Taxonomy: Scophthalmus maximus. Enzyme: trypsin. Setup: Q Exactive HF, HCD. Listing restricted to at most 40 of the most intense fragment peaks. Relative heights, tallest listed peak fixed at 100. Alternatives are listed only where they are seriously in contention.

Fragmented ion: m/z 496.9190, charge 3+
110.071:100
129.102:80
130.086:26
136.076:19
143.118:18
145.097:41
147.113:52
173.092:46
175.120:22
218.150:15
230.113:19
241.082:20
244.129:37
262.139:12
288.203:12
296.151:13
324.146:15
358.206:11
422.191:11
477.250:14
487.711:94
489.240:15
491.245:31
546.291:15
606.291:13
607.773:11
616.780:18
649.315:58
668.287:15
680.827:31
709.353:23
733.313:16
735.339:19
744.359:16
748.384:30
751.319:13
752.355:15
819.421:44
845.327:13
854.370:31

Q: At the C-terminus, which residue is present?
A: That is arginine (R).

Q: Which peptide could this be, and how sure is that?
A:
1) KKEEQHYEELR (99%)

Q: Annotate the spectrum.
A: y1 = 175.12, y2 = 288.20, y4 = 546.29, y5 = 709.35, y9++ = 616.78, y10++ = 680.83, b2++ = 129.10, y9-H2O++ = 607.77, b10-NH3++ = 649.32, precursor-NH3+++ = 491.25, imm. H = 110.07, imm. Y = 136.08